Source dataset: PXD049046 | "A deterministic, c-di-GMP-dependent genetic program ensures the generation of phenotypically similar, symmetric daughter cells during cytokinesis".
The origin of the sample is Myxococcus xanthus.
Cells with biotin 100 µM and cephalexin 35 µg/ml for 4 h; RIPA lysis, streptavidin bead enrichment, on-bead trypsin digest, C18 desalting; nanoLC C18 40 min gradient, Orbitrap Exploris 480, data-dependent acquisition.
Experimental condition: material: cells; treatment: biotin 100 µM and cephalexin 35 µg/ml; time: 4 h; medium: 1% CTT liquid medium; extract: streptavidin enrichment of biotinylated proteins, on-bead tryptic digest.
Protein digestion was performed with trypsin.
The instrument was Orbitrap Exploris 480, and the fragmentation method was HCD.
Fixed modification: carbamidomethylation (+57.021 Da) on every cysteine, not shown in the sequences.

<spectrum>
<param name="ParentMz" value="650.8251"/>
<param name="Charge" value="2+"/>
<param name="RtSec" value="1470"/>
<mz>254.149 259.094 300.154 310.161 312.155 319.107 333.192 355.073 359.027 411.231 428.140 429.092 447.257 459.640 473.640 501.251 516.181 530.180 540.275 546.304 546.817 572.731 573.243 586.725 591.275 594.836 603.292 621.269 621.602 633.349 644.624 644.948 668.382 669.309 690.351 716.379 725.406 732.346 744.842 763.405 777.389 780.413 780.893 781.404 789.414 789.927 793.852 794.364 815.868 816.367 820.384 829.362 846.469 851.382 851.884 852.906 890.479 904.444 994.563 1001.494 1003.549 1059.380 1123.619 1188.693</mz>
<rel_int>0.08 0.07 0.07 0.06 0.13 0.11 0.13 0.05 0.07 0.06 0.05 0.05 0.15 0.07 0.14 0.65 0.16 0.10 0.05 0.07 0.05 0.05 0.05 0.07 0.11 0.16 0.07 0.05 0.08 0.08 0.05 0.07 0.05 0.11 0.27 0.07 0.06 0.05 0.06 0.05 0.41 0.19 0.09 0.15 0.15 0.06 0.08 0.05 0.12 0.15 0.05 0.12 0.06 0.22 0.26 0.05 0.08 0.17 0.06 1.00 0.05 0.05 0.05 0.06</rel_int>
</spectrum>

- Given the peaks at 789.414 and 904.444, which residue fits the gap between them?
  With a residue mass of 115.027, aspartate (D) matches the gap of 115.030.

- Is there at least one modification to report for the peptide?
  None to report.

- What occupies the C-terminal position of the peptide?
  Lysine, K.

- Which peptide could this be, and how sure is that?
  EAVPDVVEEWK (firm)

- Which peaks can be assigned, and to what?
  300.154 = b3; 312.155 = int(VPD); 333.192 = y2; 501.251 = y8²⁺; 591.275 = y4; 669.309 = int(PDVVEE); 690.351 = y5; 789.414 = y6; 904.444 = y7; 1001.494 = y8

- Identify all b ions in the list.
  b3.

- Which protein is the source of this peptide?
  YdhG-like domain-containing protein (BHS09_27095, A0AAE6KUK0), residues 52 to 62.

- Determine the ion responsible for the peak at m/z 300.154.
  The peak at m/z 300.154 belongs to b3, i.e. the first 3 residues (EAV), charge 1+.